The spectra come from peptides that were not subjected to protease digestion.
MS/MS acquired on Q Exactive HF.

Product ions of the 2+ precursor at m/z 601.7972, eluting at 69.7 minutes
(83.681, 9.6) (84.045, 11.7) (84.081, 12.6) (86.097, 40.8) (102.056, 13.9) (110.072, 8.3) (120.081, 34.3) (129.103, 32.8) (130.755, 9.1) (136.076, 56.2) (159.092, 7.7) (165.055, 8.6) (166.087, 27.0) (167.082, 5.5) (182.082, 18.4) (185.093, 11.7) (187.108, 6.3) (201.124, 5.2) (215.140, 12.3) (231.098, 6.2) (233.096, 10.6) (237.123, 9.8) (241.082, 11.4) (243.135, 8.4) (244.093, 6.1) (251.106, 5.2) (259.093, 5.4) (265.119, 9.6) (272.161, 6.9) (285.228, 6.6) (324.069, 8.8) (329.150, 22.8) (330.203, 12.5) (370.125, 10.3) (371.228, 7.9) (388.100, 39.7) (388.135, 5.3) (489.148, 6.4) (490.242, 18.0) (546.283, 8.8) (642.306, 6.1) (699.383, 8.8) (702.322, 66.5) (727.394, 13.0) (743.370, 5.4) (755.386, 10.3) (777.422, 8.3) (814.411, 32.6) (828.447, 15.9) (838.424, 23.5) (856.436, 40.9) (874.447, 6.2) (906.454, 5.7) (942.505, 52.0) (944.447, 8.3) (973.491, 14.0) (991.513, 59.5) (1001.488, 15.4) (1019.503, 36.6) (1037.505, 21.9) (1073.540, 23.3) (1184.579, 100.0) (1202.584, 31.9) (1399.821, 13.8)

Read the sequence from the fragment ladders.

Neutral mass 1201.580 Da (precursor m/z 601.7972, 2+).

Reading the y ions from the C-terminus, with water plus a proton (19.018) as the start:
y1 166.087: +147.069 = F
y2 329.150: +163.063 = Y
y 699.383: +370.233 = a gap, not read here
y 814.411: +115.028 = D
y 942.505: +128.094 = K
y 1073.540: +131.035 = M
Last y -> MH+ (whole peptide): 129.05 = E

Reading the b ions from the N-terminus, with a proton (1.007) as the start:
b 874.447: +873.440 = a gap, not read here
b 1037.505: +163.058 = Y
From the final b ion to the full peptide (MH+, water subtracted): 147.07 = F

Sequence with mass gaps: EMKD[gap 370.233]YF.

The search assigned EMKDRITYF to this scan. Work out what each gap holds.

370.233 = RIT (calculated 370.233)
Its calculated mass is 1201.580 Da, and the precursor gives 1201.580.

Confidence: firm, 99%
Ion assignments: [(84.045, "imm(E-H2O)"), (84.081, "imm(K-NH3)"), (86.097, "imm(L/I)"), (102.056, "a1"), (120.081, "imm(F)"), (136.076, "imm(Y)"), (166.087, "y1"), (233.096, "a2"), (329.150, "y2"), (642.306, "b5-H2O"), (699.383, "y5"), (755.386, "b6-H2O"), (814.411, "y6"), (856.436, "b7-H2O"), (874.447, "b7"), (942.505, "y7"), (1019.503, "b8-H2O"), (1037.505, "b8"), (1073.540, "y8"), (1202.584, "p")]